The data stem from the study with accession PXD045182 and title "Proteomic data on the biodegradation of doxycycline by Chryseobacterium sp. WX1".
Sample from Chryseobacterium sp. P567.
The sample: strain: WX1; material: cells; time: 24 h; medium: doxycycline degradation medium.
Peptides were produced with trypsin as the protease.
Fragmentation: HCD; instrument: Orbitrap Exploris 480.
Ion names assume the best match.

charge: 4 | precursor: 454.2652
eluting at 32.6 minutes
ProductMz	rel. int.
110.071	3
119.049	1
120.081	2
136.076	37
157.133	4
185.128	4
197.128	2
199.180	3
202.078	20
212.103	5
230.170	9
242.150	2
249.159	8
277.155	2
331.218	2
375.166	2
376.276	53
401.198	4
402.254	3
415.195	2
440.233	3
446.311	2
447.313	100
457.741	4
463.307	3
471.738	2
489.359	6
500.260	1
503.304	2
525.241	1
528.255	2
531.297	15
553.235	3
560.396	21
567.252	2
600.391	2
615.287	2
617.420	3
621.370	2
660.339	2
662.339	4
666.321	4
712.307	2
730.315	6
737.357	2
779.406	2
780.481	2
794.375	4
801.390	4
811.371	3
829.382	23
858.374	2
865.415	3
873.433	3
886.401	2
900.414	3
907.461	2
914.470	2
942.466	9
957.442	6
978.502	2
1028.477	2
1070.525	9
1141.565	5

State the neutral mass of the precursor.
In daltons, 1813.032, from (m/z − 1.00728) × 4.

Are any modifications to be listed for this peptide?
Yes, this peptide has a TMT 6/10/11-plex tag on K16.

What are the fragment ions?
376.276 (y1 +K[TMT6plex]), 447.313 (y2 +A), 560.396 (y3 +I), 277.155 (b2 +YL), 528.255 (b5 +GGH), 615.287 (b6 +S), 730.315 (b7 +D), 829.382 (b8 +V), 415.195 (b8^2), 942.466 (b9 +I), 471.738 (b9^2), 1070.525 (b11 +AG), 1141.565 (b12 +A), 712.307 (b7-18), 811.371 (b8-18), 249.159 (a2), 500.260 (a5), 801.390 (a8), 914.470 (a9), 157.133 (int IA-28), 185.128 (int IA), 242.150 (int IAG), 110.071 (imm. H), 136.076 (imm. Y), 230.170 (cleaved tag)

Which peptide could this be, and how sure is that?
YLGGHSDVIAGALIAK[TMT6plex]
Chance of being right: 99%

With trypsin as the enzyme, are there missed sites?
Missed sites: 0.

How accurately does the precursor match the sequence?
theoretical_mz=454.2648; error=+0.9 ppm.